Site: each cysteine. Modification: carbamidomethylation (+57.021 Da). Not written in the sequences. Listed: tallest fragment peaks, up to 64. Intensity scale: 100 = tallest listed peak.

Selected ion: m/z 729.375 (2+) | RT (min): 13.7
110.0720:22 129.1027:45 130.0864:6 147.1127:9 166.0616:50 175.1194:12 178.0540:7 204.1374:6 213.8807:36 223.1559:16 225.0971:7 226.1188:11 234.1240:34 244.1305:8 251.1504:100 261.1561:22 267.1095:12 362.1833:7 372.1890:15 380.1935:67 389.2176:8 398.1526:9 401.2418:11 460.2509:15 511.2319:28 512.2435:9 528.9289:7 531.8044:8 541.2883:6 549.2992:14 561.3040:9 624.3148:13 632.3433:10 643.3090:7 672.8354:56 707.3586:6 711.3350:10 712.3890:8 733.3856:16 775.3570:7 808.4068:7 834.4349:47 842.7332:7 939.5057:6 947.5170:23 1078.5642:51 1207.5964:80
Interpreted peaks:
y1: 147.1127
y2: 261.1561
y3: 389.2176
y4: 460.2509
y5: 561.3040
y6: 632.3433
y7: 733.3856
y8: 834.4349
y9: 947.5170
y10: 1078.5642
y11: 1207.5964
y12(2+): 672.8354
b2: 251.1504
b3: 380.1935
b4: 511.2319
b5: 624.3148
y1-18: 129.1027
y1-17: 130.0864
y2-17: 244.1305
y3-17: 372.1890
b3-18: 362.1833
b6-18: 707.3586
b7-18: 808.4068
a2: 223.1559
int HE: 267.1095
int HEM: 398.1526
immonium H: 110.0720
Best candidate: IHEMITTATAQNK
Probability: 0.99
Runners-up: -
Modified residues: none
Theoretical neutral mass: 1456.7344 Da
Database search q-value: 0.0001

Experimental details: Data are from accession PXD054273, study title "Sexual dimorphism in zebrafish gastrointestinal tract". Sampled organism(s): Danio rerio. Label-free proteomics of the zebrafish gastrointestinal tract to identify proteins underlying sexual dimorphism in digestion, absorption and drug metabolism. Experimental condition: material: gastrointestinal tract. The digest was prepared with trypsin. Instrument: Q Exactive HF, HCD.